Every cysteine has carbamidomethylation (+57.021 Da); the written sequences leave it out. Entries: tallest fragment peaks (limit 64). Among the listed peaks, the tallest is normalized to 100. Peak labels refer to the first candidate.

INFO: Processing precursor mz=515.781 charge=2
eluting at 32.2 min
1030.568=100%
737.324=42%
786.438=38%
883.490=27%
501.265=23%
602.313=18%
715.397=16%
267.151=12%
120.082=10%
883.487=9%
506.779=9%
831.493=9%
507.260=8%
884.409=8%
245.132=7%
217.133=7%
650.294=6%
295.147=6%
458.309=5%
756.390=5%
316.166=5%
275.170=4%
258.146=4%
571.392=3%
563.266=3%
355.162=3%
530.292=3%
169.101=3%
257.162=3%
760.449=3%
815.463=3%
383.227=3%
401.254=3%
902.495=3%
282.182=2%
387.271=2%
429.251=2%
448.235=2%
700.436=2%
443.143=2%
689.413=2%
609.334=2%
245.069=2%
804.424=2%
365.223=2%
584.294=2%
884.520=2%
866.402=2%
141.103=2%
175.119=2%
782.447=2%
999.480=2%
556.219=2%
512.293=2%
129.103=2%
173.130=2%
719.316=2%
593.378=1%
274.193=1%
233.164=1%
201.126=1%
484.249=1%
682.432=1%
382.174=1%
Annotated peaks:
y2 275.170
y4 501.265
y5 602.313
y6 715.397
y7 786.438
y8 883.487
b2 245.132
b3 316.166
b4 429.251
b5 530.292
b7 756.390
y1-H2O 129.103
y2-H2O 257.162
y2-NH3 258.146
b6-H2O 609.334
a2 217.133
a4 401.254
p-H2O++ 506.779
int. PAL 282.182
int. PEQ 355.162
int. PALT 383.227
immonium F 120.082
Best match: FPALTPEQK 99%
Modified residues: none
Monoisotopic mass: 1029.5495 Da
Cleavages seen: 6 of 8
Neutral mass: 1029.547 Da
Stretches of unproven order: P6-E7, Q8-K9

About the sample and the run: The sample was digested using trypsin.